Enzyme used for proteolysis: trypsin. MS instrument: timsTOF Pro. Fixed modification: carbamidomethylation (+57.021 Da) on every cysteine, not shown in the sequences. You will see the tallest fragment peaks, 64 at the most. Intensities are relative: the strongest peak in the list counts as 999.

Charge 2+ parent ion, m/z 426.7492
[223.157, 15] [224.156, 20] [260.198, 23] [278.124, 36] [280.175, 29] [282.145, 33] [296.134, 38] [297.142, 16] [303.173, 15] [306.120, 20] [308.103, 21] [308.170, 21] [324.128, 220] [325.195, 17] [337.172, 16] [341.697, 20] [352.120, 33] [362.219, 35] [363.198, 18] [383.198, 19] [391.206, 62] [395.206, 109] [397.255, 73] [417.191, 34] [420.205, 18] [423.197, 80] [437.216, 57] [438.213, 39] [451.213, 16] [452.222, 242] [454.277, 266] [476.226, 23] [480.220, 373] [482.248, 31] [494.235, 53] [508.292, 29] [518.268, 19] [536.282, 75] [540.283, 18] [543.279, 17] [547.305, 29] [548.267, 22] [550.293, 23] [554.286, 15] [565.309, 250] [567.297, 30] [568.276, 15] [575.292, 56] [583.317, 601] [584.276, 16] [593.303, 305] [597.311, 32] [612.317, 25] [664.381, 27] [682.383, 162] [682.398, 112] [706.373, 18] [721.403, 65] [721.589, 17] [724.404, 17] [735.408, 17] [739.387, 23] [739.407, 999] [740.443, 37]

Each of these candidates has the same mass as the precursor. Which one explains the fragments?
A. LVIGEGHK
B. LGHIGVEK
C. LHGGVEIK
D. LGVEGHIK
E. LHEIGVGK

Selected: D, LGVEGHIK. b and y ions matched in the spectrum: 1 for A, 4 for B, 4 for C, 8 for D and 2 for E.

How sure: 0.99
Annotated peaks: 260.198 [y2+ +IK]; 397.255 [y3+ +H]; 454.277 [y4+ +G]; 583.317 [y5+ +E]; 682.383 [y6+ +V]; 341.697 [y6++]; 739.407 [y7+ +G]; 593.303 [b6+]; 565.309 [y5-H2O+]; 664.381 [y6-H2O+]; 721.403 [y7-H2O+]; 575.292 [b6-H2O+]; 306.120 [int. EGH-H2O]; 308.170 [int. GHI]; 324.128 [int. EGH]; 423.197 [int. VEGH]; 437.216 [int. EGHI]